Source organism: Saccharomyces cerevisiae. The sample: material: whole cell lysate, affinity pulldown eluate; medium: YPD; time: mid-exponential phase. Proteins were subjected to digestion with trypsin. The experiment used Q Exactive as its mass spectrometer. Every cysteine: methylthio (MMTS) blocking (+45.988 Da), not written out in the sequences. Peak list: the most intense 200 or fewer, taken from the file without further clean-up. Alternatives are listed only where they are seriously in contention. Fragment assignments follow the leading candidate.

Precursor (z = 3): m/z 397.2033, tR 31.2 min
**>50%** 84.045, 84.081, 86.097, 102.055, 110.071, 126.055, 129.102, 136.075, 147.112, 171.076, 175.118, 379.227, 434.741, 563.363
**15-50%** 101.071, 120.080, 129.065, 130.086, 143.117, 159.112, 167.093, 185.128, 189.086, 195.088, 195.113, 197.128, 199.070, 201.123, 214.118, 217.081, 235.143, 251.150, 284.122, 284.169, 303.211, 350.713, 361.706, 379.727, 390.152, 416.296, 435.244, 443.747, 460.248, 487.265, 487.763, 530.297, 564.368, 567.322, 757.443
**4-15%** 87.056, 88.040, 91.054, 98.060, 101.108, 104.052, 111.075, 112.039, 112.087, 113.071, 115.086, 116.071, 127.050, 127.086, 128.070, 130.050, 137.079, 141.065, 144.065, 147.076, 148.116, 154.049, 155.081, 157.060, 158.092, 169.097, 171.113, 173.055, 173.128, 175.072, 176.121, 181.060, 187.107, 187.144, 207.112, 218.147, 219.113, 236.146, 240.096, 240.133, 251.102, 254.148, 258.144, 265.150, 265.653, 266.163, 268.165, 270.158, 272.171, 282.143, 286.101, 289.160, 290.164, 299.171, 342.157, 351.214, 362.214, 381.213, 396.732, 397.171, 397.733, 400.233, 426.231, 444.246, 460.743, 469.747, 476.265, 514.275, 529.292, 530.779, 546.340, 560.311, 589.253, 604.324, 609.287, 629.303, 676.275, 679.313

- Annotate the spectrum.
  175.118 [y1] | 303.211 [y2] | 416.296 [y3] | 563.363 [y4] | 350.713 [y5^2] | 757.443 [y6] | 379.227 [y6^2] | 443.747 [y7^2] | 487.265 [y8^2] | 530.779 [y9^2] | 217.081 [b2] | 158.092 [y1-NH3] | 546.340 [y4-NH3] | 434.741 [y7-H2O^2] | 199.070 [b2-H2O] | 286.101 [b3-H2O] | 102.055 [a1] | 189.086 [a2] | 342.157 [int(GHF)] | 84.045 [imm E-H2O] | 84.081 [imm K-NH3] | 86.097 [imm L/I] | 101.108 [imm K] | 110.071 [imm H] | 112.087 [imm R-NH3] | 120.080 [imm F] | 111.075 [imm H 13C] | 176.121 [y1 13C] | 351.214 [y5^2 13C] | 379.727 [y6^2 13C] | 435.244 [y7-H2O^2 13C] | 444.246 [y7^2 13C] | 487.763 [y8^2 13C] | 564.368 [y4 13C]

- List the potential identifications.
  ESSEGHFIKR (confident, 99%)

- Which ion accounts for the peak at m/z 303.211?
  The ion at m/z 303.211 is y2, corresponding to the last 2 residues (KR), charge 1+.

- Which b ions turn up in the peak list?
  b2.